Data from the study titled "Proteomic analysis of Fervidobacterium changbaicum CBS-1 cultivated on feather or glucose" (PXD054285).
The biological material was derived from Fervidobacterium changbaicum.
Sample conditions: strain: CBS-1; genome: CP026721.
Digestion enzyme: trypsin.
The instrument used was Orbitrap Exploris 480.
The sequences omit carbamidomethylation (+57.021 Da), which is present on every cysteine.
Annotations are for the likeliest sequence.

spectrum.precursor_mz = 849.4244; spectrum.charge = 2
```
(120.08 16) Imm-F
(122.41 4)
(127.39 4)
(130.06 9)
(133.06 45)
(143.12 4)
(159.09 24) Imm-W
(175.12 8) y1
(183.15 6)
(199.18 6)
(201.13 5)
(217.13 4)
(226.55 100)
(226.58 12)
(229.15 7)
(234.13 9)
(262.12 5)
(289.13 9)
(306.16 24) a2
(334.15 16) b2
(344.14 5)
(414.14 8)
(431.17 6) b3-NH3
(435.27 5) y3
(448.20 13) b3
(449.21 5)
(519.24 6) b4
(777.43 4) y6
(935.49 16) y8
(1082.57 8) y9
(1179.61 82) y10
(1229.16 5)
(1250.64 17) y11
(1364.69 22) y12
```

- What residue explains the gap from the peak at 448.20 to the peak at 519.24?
  Gap: 71.04 | Match: alanine (A) | Residue mass: 71.04

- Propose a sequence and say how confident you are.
  WFNAPFSAQDVFIR [confident]

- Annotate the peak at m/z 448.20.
  You are looking at b3 at m/z 448.20, which corresponds to the first 3 residues (WFN), charge 1+.